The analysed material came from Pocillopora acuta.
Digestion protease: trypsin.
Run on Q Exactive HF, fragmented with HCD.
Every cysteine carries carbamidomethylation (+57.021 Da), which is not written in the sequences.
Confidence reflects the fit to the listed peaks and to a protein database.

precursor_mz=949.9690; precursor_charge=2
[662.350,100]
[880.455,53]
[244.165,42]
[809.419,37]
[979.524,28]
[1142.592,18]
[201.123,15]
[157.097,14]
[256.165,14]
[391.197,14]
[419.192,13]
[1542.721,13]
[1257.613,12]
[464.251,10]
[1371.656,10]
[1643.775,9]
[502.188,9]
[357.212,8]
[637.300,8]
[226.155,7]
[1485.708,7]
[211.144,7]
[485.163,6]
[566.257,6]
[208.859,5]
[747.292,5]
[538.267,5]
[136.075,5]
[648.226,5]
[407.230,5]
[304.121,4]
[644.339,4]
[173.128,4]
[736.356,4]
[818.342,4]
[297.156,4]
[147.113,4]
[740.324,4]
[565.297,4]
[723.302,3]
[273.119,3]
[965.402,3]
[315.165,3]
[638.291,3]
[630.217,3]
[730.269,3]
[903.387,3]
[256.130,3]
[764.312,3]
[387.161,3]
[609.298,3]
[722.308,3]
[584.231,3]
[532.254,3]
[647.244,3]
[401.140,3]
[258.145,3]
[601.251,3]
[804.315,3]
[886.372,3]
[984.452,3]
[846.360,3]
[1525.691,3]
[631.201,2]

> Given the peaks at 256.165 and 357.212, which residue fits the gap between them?
Measured gap 101.047 versus residue mass 101.048: a match to threonine (T).

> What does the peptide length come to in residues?
Peptide length = 18 residues.

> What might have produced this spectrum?
GVVTGNNDYVAFPTGYPK
How sure: secure
Competing matches: -

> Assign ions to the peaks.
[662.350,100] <y6>
[880.455,53] <y8>
[244.165,42] <y2>
[809.419,37] <y7>
[979.524,28] <y9>
[1142.592,18] <y10>
[201.123,15] <internal-VT>
[157.097,14] <b2>
[256.165,14] <b3>
[391.197,14] <?>
[419.192,13] <internal-PTGY>
[1542.721,13] <y14>
[1257.613,12] <y11>
[464.251,10] <y4>
[1371.656,10] <y12>
[1643.775,9] <y15>
[502.188,9] <?>
[357.212,8] <b4>
[637.300,8] <?>
[226.155,7] <y2-H2O>
[1485.708,7] <y13>
[211.144,7] <?>
[485.163,6] <?>
[566.257,6] <?>
[208.859,5] <?>
[747.292,5] <?>
[538.267,5] <?>
[136.075,5] <immonium Y>
[648.226,5] <?>
[407.230,5] <y3>
[304.121,4] <?>
[644.339,4] <y6-H2O>
[173.128,4] <internal-VT-CO>
[736.356,4] <?>
[818.342,4] <?>
[297.156,4] <?>
[147.113,4] <y1>
[740.324,4] <b8-NH3>
[565.297,4] <y5>
[723.302,3] <?>
[273.119,3] <internal-TGN>
[965.402,3] <?>
[315.165,3] <?>
[638.291,3] <?>
[630.217,3] <?>
[730.269,3] <?>
[903.387,3] <b9-NH3>
[256.130,3] <internal-PTG>
[764.312,3] <?>
[387.161,3] <internal-TGNN>
[609.298,3] <?>
[722.308,3] <?>
[584.231,3] <?>
[532.254,3] <?>
[647.244,3] <?>
[401.140,3] <internal-GNND>
[258.145,3] <internal-VTG>
[601.251,3] <?>
[804.315,3] <?>
[886.372,3] <?>
[984.452,3] <?>
[846.360,3] <?>
[1525.691,3] <y14-NH3>
[631.201,2] <?>

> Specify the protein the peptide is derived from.
Uncharacterized protein (pdam_00000218, A0A3M6UX40, Pocillopora damicornis), residues 268 to 285 (not unique: other genes encoding it, 1).